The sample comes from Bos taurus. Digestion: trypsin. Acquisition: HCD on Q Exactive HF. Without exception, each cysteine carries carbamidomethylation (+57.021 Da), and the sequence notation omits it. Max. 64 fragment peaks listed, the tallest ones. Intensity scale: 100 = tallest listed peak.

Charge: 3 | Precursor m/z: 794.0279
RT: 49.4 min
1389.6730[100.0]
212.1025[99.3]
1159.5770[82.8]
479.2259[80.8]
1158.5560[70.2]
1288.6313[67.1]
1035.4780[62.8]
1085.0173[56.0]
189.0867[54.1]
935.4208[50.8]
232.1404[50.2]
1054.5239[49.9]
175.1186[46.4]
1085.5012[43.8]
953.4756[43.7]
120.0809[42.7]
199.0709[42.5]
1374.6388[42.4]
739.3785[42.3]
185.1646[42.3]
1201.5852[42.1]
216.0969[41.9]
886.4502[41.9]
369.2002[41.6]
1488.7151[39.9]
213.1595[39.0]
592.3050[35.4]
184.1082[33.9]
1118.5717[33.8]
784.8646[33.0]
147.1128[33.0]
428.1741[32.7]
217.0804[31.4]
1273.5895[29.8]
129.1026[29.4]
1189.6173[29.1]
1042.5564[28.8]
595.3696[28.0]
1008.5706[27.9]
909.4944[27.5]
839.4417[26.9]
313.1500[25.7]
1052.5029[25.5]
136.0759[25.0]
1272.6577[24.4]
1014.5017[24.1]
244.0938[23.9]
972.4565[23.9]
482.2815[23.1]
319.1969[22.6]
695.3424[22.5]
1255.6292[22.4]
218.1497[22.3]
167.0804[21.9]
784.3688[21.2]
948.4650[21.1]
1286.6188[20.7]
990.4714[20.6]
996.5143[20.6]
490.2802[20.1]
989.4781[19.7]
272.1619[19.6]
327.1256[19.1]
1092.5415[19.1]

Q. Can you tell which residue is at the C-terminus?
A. Arginine, written R.

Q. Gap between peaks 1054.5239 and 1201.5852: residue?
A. The interval measures 147.0613 and matches phenylalanine (F), residue mass 147.0684.

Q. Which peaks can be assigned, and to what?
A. 120.0809 [imm F]; 175.1186 [y(1)]; 189.0867 [a(2)]; 199.0709 [b(2)-H2O]; 217.0804 [b(2)]; 232.1404 [y(2)]; 327.1256 [b(3)-H2O]; 369.2002 [y(3)]; 482.2815 [y(4)]; 592.3050 [y(10)-H2O^2+]; 595.3696 [y(5)]; 695.3424 [y(12)^2+]; 839.4417 [y(7)]; 953.4756 [y(8)]; 1054.5239 [y(9)]; 1201.5852 [y(10)]; 1288.6313 [y(11)]; 1389.6730 [y(12)]; 1488.7151 [y(13)]

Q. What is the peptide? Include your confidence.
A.
- DTQDEATMVTSFTNEDLLHGR: 0.99

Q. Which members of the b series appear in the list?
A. b2.